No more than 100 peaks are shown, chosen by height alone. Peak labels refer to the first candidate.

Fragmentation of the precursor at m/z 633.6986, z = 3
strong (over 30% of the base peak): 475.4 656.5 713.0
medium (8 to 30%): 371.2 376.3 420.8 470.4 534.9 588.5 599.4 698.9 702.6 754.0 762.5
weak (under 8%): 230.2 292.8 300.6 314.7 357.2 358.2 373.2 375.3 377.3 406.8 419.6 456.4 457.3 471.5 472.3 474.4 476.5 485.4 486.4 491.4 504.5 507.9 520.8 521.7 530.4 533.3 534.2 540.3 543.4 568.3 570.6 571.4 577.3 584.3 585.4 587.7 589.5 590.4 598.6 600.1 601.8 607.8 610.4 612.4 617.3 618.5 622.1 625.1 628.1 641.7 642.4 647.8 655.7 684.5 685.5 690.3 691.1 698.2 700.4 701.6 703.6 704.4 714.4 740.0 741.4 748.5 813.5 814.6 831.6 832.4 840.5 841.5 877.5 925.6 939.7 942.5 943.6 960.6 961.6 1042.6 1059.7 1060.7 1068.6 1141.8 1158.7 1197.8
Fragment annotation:
376.3	y1
475.4	y2
588.5	y3
702.6	y4
831.6	y5
960.6	y6
1059.7	y7
314.7	b3²⁺
741.4	b4
371.2	b4²⁺
840.5	b5
420.8	b5²⁺
939.7	b6
534.9	b7²⁺
599.4	b8²⁺
656.5	b9²⁺
713.0	b10²⁺
762.5	b11²⁺
814.6	y5-NH3
943.6	y6-NH3
1042.6	y7-NH3
470.4	b6²⁺ or y10³⁺
377.3	y1 iso1
476.5	y2 iso1
589.5	y3 iso1
703.6	y4 iso1
832.4	y5 iso1
841.5	b5 iso1
961.6	y6 iso1
1060.7	y7 iso1
Potential peptides:
* [TMT6plex]-C[Carbamidomethyl]THLVVEENIVK[TMT6plex]	0.99
Modifications: a TMT 6/10/11-plex tag on the N-terminus, carbamidomethylation on C1 and a TMT 6/10/11-plex tag on K12 | Monoisotopic mass: 1898.0701 Da | Error: +2.0 ppm | Intensity explained: 81% | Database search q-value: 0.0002 | Species: Homo sapiens | Measured neutral mass: 1898.074 Da

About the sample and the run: The analysed material came from Homo sapiens. Recorded for this sample: run type: fraction series; strain: Jurkat; material: cells; health: T-cell acute lymphoblastic leukemia cell line; time: 4 hours; tmt channels: vehicle (DMSO) x3, ALV1 1 µM, ALV2 1 µM; fraction: 16. Peptides were generated by digestion with trypsin. Which instrument and fragmentation? Orbitrap Fusion Lumos and CID. Low-resolution MS/MS; allow 0.5 m/z on fragment masses.